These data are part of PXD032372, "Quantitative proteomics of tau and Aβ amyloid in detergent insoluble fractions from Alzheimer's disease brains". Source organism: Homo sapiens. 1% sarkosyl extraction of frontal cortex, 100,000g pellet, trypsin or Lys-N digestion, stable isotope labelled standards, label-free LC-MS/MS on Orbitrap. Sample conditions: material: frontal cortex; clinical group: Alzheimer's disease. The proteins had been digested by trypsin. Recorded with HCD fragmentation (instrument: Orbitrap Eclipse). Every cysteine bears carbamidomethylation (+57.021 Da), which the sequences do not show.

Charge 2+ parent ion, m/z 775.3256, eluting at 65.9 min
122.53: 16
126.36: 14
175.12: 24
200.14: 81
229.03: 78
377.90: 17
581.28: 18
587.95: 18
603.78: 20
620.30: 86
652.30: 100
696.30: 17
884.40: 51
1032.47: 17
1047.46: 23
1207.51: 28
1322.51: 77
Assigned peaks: [(175.12, "y1"), (581.28, "y4"), (696.30, "y5"), (884.40, "y7"), (1047.46, "y8"), (1207.51, "y9"), (1322.51, "y10"), (200.14, "a2")]
Best hit: NIDCYSTDFCVR [99%]
Theoretical neutral mass: 1548.6337 Da; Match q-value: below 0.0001; Source protein: Membrane-bound acylglycerophosphatidylinositol O-acyltransferase MBOAT7 (MBOAT7, Q96N66); Location: 301-312; Species: Homo sapiens; Neutral mass: 1548.637 Da